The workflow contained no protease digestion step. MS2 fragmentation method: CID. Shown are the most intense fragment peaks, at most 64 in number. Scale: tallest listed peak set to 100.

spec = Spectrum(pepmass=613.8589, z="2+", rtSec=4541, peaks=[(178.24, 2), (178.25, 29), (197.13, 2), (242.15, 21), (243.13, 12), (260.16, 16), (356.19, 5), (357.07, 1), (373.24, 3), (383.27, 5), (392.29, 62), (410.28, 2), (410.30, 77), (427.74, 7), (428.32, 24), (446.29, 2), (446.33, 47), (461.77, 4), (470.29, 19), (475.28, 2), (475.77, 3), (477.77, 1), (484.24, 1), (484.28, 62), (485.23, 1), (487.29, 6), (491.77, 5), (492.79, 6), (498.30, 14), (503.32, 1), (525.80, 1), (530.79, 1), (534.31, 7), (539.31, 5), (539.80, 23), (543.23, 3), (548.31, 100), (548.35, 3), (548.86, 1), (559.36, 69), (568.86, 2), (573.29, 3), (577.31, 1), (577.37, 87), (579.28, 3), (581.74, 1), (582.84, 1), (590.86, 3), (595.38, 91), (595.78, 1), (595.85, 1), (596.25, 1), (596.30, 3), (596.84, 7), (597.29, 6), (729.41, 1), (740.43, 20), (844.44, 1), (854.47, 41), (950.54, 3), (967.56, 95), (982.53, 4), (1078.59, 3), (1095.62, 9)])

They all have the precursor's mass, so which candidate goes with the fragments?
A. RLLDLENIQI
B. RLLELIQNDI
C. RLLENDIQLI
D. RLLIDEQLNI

Chosen: A (RLLDLENIQI). The number of matched b and y ions is 14 for A, 4 for B, 9 for C and 6 for D.

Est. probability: 99%
Labelled peaks:
m/z 242.15: y2-H2O
m/z 243.13: y2-NH3
m/z 260.16: y2
m/z 356.19: internal-NIQ
m/z 373.24: y3
m/z 383.27: b3
m/z 427.74: b7++
m/z 475.28: b8-H2O++
m/z 475.77: b8-NH3++
m/z 484.28: b8++
m/z 485.23: internal-ENIQ
m/z 487.29: y4
m/z 498.30: b4
m/z 539.31: b9-H2O++
m/z 539.80: b9-NH3++
m/z 548.31: b9++
m/z 729.41: y6
m/z 740.43: b6
m/z 844.44: y7
m/z 854.47: b7
m/z 950.54: b8-NH3
m/z 967.56: b8
m/z 1078.59: b9-NH3
m/z 1095.62: b9